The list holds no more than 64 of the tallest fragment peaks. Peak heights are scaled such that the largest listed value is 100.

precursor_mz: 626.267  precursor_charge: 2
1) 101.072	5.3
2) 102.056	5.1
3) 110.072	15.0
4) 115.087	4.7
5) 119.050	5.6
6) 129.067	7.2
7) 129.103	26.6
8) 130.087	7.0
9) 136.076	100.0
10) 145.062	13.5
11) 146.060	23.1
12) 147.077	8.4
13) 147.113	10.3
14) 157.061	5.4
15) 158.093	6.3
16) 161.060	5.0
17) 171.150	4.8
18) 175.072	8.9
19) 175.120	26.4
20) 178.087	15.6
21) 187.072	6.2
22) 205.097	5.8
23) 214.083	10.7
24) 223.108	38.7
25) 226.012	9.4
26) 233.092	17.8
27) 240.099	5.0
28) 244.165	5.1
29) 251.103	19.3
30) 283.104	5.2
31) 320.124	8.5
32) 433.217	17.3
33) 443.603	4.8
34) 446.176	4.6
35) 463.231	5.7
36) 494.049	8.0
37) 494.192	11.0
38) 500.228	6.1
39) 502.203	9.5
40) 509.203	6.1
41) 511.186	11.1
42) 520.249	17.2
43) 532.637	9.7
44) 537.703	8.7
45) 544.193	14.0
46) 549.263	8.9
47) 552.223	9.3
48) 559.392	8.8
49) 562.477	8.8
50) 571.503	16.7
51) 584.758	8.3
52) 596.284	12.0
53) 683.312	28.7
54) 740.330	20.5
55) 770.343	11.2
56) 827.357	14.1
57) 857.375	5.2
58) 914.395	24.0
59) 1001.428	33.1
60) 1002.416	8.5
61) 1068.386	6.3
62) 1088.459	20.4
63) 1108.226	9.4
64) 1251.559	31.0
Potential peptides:
1) YSSGSSSYGSGGR - 0.99
PTMs: none
Formula: C50H74N16O22
Calculated mass: 1250.5164 Da
Backbone bonds with an ion: 9 of 12
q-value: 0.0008
From protein: Keratin, type II cytoskeletal 2 epidermal (KRT2, P35908)
Termini: one end was not made by the enzyme
Order taken from the database: G9-G12
Ions assigned:
136.08 immonium Y
145.06 int. SG
147.08 int. SS-CO
157.06 int. SS-H2O
158.09 y1-NH3
175.07 int. SS
175.12 y1
223.11 a2
233.09 b2-H2O
251.10 b2
320.12 b3-H2O
433.22 y5
596.28 y6
683.31 y7
770.34 y8
857.38 y9
914.40 y10
1001.43 y11
1088.46 y12

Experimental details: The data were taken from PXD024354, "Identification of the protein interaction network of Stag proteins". Source organism: Homo sapiens. Experimental condition: strain: HCT116 RAD21-mAID-mClover OsTIR1; material: chromatin-bound protein immunoprecipitate. Proteolysis was carried out with trypsin. Acquisition was done on Q Exactive. These are deconvoluted peaks, so an ion of higher charge, the precursor included, can appear at its 1+ m/z.